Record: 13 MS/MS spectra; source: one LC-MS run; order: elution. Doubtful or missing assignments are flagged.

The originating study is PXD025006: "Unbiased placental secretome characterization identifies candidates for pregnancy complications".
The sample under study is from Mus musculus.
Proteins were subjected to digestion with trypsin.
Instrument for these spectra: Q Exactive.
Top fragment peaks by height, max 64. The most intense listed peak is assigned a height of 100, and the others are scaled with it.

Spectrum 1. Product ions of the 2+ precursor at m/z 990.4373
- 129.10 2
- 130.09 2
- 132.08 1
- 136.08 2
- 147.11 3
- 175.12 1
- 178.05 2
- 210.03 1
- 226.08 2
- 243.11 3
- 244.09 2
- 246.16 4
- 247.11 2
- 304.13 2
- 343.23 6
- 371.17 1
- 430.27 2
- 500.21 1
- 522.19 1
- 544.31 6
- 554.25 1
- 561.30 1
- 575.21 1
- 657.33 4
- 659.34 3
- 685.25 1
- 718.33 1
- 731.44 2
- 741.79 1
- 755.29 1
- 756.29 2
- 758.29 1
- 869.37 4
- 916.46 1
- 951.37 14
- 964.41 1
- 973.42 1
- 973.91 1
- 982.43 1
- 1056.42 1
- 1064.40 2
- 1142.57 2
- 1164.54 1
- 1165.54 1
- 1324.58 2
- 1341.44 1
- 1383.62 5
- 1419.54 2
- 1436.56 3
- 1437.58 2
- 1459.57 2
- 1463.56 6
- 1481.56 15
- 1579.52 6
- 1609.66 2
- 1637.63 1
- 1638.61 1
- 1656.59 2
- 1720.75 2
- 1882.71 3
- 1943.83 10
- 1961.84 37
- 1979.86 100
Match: NQQEGVC(cam)PEGSIDNSPVK, carrying a sodium ion in place of a proton (+21.982 Da) at an undetermined site
Conf.: 90%
Labelled peaks: y1-H2O at 129.10 | y1-NH3 at 130.09 | y1 at 147.11 | b2-NH3 at 226.08 | b2 at 243.11 | y3 at 343.23 | b3 at 371.17 | y4 at 430.27 | b4 at 500.21 | y5 at 544.31 | y6 at 659.34 | y16 2+ at 869.37 | y9 at 916.46 | b9 at 1064.40 | y11 at 1164.54 | y11 iso1 at 1165.54 | y12 at 1324.58 | b13-NH3 at 1419.54 | b13 at 1436.56 | b15 at 1637.63 | y16-NH3 at 1720.75 | precursor at 1979.86

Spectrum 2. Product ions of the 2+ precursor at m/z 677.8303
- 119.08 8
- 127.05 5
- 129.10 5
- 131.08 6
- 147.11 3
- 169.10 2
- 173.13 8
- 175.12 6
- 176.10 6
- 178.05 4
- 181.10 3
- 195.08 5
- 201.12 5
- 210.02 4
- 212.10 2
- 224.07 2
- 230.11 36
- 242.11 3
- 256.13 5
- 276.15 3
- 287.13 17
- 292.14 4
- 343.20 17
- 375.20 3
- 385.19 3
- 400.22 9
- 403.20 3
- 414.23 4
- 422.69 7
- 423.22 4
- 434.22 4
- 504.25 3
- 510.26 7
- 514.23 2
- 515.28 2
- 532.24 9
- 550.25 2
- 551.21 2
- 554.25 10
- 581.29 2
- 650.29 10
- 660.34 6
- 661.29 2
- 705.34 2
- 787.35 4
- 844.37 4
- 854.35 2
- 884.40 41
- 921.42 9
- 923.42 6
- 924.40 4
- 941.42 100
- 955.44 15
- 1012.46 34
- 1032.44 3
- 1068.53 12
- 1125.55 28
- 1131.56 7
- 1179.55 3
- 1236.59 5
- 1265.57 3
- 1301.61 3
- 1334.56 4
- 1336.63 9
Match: TQLAPH(cam)SEQMR
Conf.: 75%
Labelled peaks: internal AP at 169.10 | y1 at 175.12 | b2-H2O at 212.10 | b2 at 230.11 | internal PH(cam) at 292.14 | b3 at 343.20 | b4 at 414.23 | y6 2+ at 422.69 | y3 at 434.22 | y5 at 650.29 | y6 at 844.37 | y7-H2O at 923.42 | y7-NH3 at 924.40 | y7 at 941.42 | y8 at 1012.46 | y9 at 1125.55 | y10-NH3 at 1236.59

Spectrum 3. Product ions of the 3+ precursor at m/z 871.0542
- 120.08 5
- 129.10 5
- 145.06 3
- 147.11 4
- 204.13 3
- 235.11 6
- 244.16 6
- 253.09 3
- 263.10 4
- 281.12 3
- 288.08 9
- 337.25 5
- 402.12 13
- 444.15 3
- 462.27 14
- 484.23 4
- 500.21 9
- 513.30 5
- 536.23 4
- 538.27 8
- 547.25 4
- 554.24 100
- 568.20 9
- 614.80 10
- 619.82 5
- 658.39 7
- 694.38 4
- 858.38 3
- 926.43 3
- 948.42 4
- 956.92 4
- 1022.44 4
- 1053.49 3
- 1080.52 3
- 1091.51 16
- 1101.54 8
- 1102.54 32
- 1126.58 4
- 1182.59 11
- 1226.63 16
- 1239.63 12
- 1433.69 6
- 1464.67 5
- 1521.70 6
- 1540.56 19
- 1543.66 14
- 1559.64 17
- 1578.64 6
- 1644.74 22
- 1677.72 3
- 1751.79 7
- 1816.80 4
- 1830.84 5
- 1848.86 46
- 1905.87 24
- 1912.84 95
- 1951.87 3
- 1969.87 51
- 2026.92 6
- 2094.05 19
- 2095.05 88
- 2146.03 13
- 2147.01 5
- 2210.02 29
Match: no confident match

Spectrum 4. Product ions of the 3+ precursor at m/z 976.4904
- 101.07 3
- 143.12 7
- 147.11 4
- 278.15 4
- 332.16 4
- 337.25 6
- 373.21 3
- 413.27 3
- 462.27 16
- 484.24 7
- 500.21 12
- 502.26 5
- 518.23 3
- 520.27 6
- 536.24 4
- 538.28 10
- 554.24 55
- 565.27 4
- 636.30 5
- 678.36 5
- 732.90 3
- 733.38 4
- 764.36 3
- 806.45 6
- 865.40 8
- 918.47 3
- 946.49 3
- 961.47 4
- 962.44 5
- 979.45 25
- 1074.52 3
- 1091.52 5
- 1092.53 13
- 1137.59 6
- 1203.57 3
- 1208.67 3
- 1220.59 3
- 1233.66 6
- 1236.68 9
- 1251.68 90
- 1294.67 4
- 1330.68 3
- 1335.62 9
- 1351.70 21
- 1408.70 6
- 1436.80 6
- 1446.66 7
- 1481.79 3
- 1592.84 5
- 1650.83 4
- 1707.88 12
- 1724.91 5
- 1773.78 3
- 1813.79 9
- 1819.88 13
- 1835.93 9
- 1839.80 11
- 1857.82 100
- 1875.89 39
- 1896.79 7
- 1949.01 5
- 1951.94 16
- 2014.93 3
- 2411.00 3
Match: (cam)-LQEHLKPYAVDLQDQINTQTQEMK
Conf.: 60%
Next best: LQEH(cam)LKPYAVDLQDQINTQTQEMK (10%)
Positional isomers that this scan does not fully resolve.
Labelled peaks for the first candidate: imm(Q) at 101.07 | a1 at 143.12 | y1 at 147.11 | y2 at 278.15 | internal PYA at 332.16 | y4-NH3 at 518.23 | b4 at 565.27 | y5 at 636.30 | b5 at 678.36 | b12 2+ at 732.90 | y6 at 764.36 | b6 at 806.45 | y7 at 865.40 | b15 2+ at 918.47 | y8 at 979.45 | y9-H2O at 1074.52 | y9 at 1092.53 | y10-NH3 at 1203.57 | a10 at 1208.67 | y10 at 1220.59 | b10 at 1236.68 | y11 at 1335.62 | b11 at 1351.70 | y12-NH3 at 1446.66 | b13 at 1592.84 | b14 at 1707.88 | b15 at 1835.93 | b16 at 1949.01

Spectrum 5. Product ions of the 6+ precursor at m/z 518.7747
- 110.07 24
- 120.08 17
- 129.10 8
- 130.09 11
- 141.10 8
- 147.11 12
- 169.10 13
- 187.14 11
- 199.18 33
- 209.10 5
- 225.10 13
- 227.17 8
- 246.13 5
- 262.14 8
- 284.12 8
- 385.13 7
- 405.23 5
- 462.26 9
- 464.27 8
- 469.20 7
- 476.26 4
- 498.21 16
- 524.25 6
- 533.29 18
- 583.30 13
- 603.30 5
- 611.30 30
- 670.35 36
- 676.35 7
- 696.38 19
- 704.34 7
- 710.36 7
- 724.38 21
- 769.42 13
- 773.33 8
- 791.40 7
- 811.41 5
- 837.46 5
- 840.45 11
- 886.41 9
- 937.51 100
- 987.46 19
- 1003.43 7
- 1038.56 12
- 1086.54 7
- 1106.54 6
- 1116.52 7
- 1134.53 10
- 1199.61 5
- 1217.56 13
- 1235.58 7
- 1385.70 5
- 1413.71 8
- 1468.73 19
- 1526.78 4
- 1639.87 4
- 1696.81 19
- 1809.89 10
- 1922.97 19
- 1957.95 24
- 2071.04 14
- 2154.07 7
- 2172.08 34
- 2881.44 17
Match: LLSHC(cam)LLVTLASH(cam)HPADFTPAVHASLDK
Conf.: 35%
Next best: LLSHC(cam)LLVTLASHH(cam)PADFTPAVHASLDK (35%)
Positional isomers that this scan does not fully resolve.
Labelled peaks for the first candidate: imm(H) at 110.07 | imm(F) at 120.08 | y1-H2O at 129.10 | y1-NH3 at 130.09 | internal PA-CO at 141.10 | y1 at 147.11 | internal PA at 169.10 | a2 at 199.18 | internal HA at 209.10 | internal SH at 225.10 | b2 at 227.17 | y2 at 262.14 | internal PAD at 284.12 | internal SHC(cam) at 385.13 | internal PAVHA at 476.26 | internal LSHC(cam) at 498.21 | y5 at 533.29 | a5 at 583.30 | b5 at 611.30 | y6 at 670.35 | a6 at 696.38 | b6 at 724.38 | y7 at 769.42 | b7 at 837.46 | y8 at 840.45 | y9 at 937.51 | y10 at 1038.56 | y20 2+ at 1086.54 | y14 at 1468.73 | b14 at 1639.87 | b17 at 1922.97 | y18 at 1957.95 | y19 at 2071.04 | y20-H2O at 2154.07 | y20 at 2172.08 | y26 at 2881.44

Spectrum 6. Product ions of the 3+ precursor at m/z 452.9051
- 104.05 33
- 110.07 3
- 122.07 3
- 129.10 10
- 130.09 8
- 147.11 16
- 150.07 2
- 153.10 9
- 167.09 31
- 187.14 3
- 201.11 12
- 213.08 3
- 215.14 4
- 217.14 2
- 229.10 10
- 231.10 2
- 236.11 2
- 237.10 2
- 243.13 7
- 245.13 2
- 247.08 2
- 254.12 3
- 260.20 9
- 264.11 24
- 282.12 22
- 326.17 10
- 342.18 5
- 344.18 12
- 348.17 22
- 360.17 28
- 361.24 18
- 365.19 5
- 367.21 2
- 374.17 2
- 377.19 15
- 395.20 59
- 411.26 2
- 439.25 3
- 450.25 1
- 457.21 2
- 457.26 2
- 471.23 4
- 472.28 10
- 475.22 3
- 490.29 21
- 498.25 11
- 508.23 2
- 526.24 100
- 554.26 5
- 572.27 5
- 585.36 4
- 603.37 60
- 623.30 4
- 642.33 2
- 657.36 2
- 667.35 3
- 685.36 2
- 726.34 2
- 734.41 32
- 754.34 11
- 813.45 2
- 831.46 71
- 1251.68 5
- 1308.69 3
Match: (cam)-HSLMPMLETLK
Conf.: 65%
Next best: H(cam)SLMPMLETLK (10%)
Positional isomers that this scan does not fully resolve.
Labelled peaks for the first candidate: imm(M) at 104.05 | imm(H) at 110.07 | y1-H2O at 129.10 | y1-NH3 at 130.09 | y1 at 147.11 | a1 at 167.09 | internal TL-CO at 187.14 | internal MP-CO at 201.11 | internal ET-H2O at 213.08 | internal TL at 215.14 | internal LM-CO at 217.14 | internal MP at 229.10 | internal ET at 231.10 | internal LE at 243.13 | internal LM at 245.13 | a2 at 254.12 | y2 at 260.20 | b2-H2O at 264.11 | b2 at 282.12 | internal LET-H2O at 326.17 | internal LMP at 342.18 | internal LET at 344.18 | y3 at 361.24 | a3 at 367.21 | internal MLE at 374.17 | b3-H2O at 377.19 | b3 at 395.20 | internal PMLE at 471.23 | y4-H2O at 472.28 | internal MLET at 475.22 | y4 at 490.29 | a4 at 498.25 | b4-H2O at 508.23 | b4 at 526.24 | internal PMLET at 572.27 | y5-H2O at 585.36 | y5 at 603.37 | b5 at 623.30 | internal PMLETL at 685.36 | a6 at 726.34 | y6 at 734.41 | b6 at 754.34 | y7-H2O at 813.45 | y7 at 831.46

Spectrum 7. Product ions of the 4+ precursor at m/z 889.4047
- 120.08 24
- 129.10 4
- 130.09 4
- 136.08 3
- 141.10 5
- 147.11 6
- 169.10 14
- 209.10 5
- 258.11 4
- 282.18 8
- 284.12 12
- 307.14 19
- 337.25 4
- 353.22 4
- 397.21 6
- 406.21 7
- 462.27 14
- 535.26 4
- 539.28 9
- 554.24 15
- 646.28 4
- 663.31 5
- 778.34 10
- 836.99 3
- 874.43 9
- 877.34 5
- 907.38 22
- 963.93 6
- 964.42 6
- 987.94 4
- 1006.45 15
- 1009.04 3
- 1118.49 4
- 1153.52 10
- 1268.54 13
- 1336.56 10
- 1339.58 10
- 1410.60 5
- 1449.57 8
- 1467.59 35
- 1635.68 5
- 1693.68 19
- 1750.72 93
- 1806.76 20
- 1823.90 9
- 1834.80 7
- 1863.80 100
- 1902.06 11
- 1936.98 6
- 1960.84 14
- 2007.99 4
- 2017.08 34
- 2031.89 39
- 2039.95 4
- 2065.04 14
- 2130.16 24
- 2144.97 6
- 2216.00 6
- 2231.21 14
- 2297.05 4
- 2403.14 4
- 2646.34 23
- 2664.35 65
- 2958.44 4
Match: AHC(cam)LSEVEH(cam)DTMPADLPAIAADFVEDQEVC(cam)K
Conf.: 25%
Next best: (cam)-AHC(cam)LSEVEHDTMPADLPAIAADFVEDQEVC(cam)K (15%); AHC(cam)LSEVEHD(cam)TMPADLPAIAADFVEDQEVC(cam)K (15%); AHC(cam)LSE(cam)VEHDTMPADLPAIAADFVEDQEVC(cam)K (10%)
Positional isomers that this scan does not fully resolve.
Labelled peaks for the first candidate: imm(F) at 120.08 | y1-H2O at 129.10 | y1-NH3 at 130.09 | internal PA-CO at 141.10 | y1 at 147.11 | internal PA at 169.10 | b2 at 209.10 | internal QE at 258.11 | internal LPA at 282.18 | internal PAD at 284.12 | y2 at 307.14 | internal PAIA at 353.22 | internal PADL at 397.21 | y3 at 406.21 | y4 at 535.26 | internal PAIAAD at 539.28 | y5-NH3 at 646.28 | y5 at 663.31 | y6 at 778.34 | y7 at 907.38 | y8 at 1006.45 | y9 at 1153.52 | y10 at 1268.54 | b11 at 1336.56 | y11 at 1339.58 | b12-H2O at 1449.57 | b12 at 1467.59 | b14 at 1635.68 | b15 at 1750.72 | b16 at 1863.80 | b17 at 1960.84 | b18 at 2031.89 | b19 at 2144.97 | b20 at 2216.00

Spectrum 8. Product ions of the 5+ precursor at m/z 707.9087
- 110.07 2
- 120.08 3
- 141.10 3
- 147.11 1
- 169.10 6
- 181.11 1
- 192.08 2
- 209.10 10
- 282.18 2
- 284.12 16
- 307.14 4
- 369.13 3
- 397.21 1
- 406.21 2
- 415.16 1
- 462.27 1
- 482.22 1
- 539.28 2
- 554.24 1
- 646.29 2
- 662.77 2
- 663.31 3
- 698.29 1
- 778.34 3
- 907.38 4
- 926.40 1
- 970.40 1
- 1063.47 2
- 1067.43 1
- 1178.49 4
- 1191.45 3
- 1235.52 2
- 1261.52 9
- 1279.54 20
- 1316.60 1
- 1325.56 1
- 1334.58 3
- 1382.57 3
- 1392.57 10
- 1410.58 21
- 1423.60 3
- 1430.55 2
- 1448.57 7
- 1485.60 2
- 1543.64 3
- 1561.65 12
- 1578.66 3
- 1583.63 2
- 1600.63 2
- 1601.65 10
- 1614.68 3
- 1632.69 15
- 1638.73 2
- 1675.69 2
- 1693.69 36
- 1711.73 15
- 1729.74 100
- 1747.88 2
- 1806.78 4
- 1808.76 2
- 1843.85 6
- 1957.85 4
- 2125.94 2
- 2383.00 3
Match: AHC(cam)LSEVEHDTMPADLPAIAADFVEDQEVC(cam)K plus a calcium ion in place of two protons (+37.947 Da), site not determined
Conf.: 90%
Labelled peaks: imm(H) at 110.07 | imm(F) at 120.08 | internal PA-CO at 141.10 | y1 at 147.11 | internal PA at 169.10 | a2 at 181.11 | b2 at 209.10 | internal LPA at 282.18 | internal PAD at 284.12 | y2 at 307.14 | b3 at 369.13 | internal PADL at 397.21 | y3 at 406.21 | internal MPAD at 415.16 | b4 at 482.22 | y5-NH3 at 646.29 | y5 at 663.31 | b6 at 698.29 | y6 at 778.34 | y7 at 907.38 | b8 at 926.40 | b10 at 1178.49 | b11-H2O at 1261.52 | b11 at 1279.54 | a12 at 1382.57 | b12-H2O at 1392.57 | b12 at 1410.58 | y12-H2O at 1430.55 | y12 at 1448.57 | y13-H2O at 1543.64 | y13 at 1561.65 | b14 at 1578.66 | y14-H2O at 1614.68 | y14 at 1632.69 | b15-H2O at 1675.69 | b15 at 1693.69 | y15-H2O at 1711.73 | y15 at 1729.74 | b16 at 1806.78 | y17 at 1957.85 | y19 at 2125.94 | b22 at 2383.00

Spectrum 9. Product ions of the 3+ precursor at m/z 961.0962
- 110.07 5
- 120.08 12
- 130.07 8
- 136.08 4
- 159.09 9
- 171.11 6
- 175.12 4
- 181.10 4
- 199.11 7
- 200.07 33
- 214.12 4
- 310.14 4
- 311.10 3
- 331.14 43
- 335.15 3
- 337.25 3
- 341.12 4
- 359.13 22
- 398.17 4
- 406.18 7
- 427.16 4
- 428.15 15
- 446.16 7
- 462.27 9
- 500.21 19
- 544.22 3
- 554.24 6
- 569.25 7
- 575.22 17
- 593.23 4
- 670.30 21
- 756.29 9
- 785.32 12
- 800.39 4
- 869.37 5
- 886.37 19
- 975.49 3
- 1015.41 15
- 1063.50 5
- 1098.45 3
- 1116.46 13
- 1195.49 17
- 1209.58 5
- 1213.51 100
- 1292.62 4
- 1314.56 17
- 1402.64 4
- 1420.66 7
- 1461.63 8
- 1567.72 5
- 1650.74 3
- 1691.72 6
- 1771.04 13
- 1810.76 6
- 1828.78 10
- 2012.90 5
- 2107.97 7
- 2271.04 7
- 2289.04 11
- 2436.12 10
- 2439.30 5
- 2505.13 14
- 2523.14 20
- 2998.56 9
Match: (cam)-DWSFYILAHTEFTPTETDTYAC(cam)R
Conf.: 60%
Next best: D(cam)WSFYILAHTEFTPTETDTYAC(cam)R (15%)
Positional isomers that this scan does not fully resolve.
Labelled peaks for the first candidate: imm(H) at 110.07 | imm(F) at 120.08 | imm(Y) at 136.08 | imm(W) at 159.09 | internal TP-CO at 171.11 | y1 at 175.12 | internal TP-H2O at 181.10 | internal TP at 199.11 | a2 at 331.14 | y2 at 335.15 | b2-H2O at 341.12 | b2 at 359.13 | internal SFY at 398.17 | y3 at 406.18 | b3-H2O at 428.15 | b3 at 446.16 | internal PTETD at 544.22 | y4 at 569.25 | b4-H2O at 575.22 | b4 at 593.23 | y5 at 670.30 | b5 at 756.29 | y6 at 785.32 | b6 at 869.37 | y7 at 886.37 | y8 at 1015.41 | y18 2+ at 1063.50 | y9-H2O at 1098.45 | y9 at 1116.46 | y10-H2O at 1195.49 | y10 at 1213.51 | y11 at 1314.56 | b11-H2O at 1402.64 | b11 at 1420.66 | y12 at 1461.63 | b12 at 1567.72 | b13-H2O at 1650.74 | y14 at 1691.72 | y15-H2O at 1810.76 | y15 at 1828.78 | y17 at 2012.90 | y18-H2O at 2107.97 | y19-H2O at 2271.04 | y19 at 2289.04 | y20 at 2436.12 | y21-H2O at 2505.13 | y21 at 2523.14

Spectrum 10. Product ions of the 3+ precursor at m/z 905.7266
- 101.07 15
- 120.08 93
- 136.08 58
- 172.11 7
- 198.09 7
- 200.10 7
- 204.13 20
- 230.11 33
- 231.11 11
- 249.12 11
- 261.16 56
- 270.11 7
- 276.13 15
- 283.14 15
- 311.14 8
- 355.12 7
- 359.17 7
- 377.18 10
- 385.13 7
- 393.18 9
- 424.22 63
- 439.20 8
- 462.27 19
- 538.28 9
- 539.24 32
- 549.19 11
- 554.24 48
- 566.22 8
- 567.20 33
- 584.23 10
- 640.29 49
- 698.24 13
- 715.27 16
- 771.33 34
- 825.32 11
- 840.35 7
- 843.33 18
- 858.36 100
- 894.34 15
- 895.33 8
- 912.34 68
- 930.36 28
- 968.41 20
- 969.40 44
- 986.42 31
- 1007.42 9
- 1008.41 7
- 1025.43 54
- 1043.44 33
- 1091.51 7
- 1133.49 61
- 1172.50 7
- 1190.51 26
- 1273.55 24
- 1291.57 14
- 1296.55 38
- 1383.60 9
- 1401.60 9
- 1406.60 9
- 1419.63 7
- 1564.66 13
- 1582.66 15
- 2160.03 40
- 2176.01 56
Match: unknown

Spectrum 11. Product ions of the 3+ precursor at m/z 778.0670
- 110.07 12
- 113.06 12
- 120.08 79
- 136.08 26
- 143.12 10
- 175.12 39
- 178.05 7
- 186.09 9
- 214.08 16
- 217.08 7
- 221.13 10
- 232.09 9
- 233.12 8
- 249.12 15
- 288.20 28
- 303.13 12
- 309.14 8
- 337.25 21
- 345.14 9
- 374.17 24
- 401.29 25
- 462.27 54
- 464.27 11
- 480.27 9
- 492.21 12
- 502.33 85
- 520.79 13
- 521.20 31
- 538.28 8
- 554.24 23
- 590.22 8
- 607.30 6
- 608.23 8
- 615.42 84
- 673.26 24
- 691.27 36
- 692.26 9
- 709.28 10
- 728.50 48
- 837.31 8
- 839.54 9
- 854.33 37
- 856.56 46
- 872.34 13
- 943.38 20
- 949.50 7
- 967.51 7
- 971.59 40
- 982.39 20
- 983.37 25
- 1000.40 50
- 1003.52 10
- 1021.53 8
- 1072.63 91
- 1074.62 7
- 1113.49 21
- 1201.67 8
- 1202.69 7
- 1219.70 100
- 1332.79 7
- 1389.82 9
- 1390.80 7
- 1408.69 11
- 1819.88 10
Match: (cam)-SSAAM(ox)STYAGIFTDQLLTLLR
Conf.: 35%
Labelled peaks: imm(F) at 120.08 | imm(Y) at 136.08 | y1 at 175.12 | b2-H2O at 214.08 | internal TD at 217.08 | internal FT-CO at 221.13 | b2 at 232.09 | internal FT at 249.12 | y2 at 288.20 | b3 at 303.13 | internal TDQ at 345.14 | b4 at 374.17 | y3 at 401.29 | internal FTDQ at 492.21 | y4 at 502.33 | b5 at 521.20 | b6-H2O at 590.22 | b6 at 608.23 | y5 at 615.42 | b7-H2O at 691.27 | b7 at 709.28 | y6 at 728.50 | y7-NH3 at 839.54 | b8-H2O at 854.33 | y7 at 856.56 | b8 at 872.34 | b9 at 943.38 | y8 at 971.59 | b10-H2O at 982.39 | b10 at 1000.40 | y9 at 1072.63 | b11 at 1113.49 | y10-NH3 at 1202.69 | y10 at 1219.70 | y11 at 1332.79

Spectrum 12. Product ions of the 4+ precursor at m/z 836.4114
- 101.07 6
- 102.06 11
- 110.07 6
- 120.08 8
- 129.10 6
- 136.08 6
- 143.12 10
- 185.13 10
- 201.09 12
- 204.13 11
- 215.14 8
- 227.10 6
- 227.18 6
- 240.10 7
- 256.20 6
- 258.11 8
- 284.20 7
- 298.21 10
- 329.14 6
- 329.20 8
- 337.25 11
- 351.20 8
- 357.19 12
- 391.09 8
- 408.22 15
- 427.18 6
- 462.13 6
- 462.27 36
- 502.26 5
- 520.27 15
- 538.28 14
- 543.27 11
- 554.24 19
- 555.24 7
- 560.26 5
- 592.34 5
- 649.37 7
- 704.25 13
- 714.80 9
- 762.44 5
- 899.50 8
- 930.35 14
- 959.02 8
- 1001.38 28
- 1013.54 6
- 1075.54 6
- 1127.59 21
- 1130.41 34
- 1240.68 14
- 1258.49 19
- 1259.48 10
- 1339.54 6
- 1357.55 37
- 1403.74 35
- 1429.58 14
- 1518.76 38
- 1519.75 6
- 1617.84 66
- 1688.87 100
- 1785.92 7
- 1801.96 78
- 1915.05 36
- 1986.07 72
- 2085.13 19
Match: unassigned

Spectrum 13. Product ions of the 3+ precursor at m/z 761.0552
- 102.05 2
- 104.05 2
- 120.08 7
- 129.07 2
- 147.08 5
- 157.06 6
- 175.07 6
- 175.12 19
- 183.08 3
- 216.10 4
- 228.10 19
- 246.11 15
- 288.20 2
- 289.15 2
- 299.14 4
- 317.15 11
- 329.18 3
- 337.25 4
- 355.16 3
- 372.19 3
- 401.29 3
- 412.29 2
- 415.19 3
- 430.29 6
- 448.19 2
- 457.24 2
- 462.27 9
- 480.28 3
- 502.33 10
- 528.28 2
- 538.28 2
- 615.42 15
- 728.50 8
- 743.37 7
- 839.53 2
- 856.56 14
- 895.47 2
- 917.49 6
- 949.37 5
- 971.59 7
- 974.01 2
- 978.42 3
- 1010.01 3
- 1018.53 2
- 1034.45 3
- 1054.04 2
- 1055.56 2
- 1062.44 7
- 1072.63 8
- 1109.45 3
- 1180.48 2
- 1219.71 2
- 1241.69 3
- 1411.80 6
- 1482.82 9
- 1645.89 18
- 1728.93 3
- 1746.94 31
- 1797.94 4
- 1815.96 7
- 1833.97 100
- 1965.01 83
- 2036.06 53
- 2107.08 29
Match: unknown